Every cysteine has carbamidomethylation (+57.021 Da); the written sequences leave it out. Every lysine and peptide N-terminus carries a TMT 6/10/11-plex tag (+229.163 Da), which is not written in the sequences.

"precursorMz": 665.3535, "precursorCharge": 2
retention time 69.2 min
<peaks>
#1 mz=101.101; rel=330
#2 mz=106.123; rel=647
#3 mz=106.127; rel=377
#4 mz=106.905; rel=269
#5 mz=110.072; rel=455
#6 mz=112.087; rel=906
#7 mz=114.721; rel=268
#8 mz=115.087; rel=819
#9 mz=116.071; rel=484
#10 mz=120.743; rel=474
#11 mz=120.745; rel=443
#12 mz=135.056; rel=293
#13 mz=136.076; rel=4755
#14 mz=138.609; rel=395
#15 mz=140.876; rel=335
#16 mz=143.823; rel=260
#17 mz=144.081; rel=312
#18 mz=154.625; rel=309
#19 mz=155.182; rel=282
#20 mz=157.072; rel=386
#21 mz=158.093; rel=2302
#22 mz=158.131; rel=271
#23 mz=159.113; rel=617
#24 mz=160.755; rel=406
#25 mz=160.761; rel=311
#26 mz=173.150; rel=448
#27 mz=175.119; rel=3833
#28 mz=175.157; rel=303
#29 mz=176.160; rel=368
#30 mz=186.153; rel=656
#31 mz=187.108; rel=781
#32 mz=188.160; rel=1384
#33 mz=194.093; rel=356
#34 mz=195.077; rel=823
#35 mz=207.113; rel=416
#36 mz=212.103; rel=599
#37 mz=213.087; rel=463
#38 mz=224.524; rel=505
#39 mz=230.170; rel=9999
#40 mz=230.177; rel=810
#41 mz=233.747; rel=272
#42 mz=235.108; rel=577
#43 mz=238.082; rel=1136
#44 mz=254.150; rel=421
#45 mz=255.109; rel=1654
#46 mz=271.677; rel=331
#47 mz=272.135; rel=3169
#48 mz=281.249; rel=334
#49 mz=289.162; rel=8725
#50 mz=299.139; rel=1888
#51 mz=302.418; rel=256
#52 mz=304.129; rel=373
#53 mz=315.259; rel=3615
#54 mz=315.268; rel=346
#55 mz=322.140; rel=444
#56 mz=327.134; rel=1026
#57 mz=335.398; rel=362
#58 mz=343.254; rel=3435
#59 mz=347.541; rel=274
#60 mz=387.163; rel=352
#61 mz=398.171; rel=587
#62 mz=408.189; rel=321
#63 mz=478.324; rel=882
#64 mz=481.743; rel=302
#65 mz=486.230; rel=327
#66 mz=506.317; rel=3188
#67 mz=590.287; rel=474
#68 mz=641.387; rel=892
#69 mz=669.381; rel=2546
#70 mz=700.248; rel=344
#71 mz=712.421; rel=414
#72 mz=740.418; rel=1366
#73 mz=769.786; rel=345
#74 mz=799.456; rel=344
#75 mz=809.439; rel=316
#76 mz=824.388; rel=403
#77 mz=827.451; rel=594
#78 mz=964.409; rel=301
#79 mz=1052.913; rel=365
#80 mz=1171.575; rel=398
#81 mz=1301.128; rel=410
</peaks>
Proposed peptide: LYYASVDNR, very strong, 99%
Precursor mass error: -0.2 ppm; Share of listed intensity explained: 72%; Protein match: NTF2-related export protein (Nxt1, Q9V3H8); Position in protein: 22-30; Order not fixed by the main ion series: V6-D7
What each peak is: 175.119 is y(1) +R | 289.162 is y(2) +N | 590.287 is y(5) +SVD | 824.388 is y(7) +YA | 343.254 is b(1) +L | 506.317 is b(2) +Y | 669.381 is b(3) +Y | 740.418 is b(4) +A | 827.451 is b(5) +S | 158.093 is y(1)-NH3 | 272.135 is y(2)-NH3 | 387.163 is y(3)-NH3 | 486.230 is y(4)-NH3 | 809.439 is b(5)-H2O | 315.259 is a(1) | 478.324 is a(2) | 641.387 is a(3) | 712.421 is a(4) | 799.456 is a(5) | 159.113 is internal SV-CO | 187.108 is internal SV | 207.113 is internal YA-CO | 235.108 is internal YA | 299.139 is internal YY-CO | 304.129 is internal YAS-H2O | 322.140 is internal YAS | 327.134 is internal YY | 398.171 is internal YYA | 112.087 is Imm-R-NH3 | 136.076 is Imm-Y | 230.170 is cleaved tag

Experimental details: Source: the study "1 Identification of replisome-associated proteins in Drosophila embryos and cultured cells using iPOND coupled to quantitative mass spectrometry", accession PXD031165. Taxonomy: Drosophila melanogaster. The sample: material: whole embryos; time: 3-5 h after egg laying (post-MZT); extract: iPOND streptavidin pull-down of EdU-labelled nascent chromatin; multiplexed conditions: EdU pulse and thymidine chase replicates. enzyme=trypsin. Note that fragmentation was by HCD.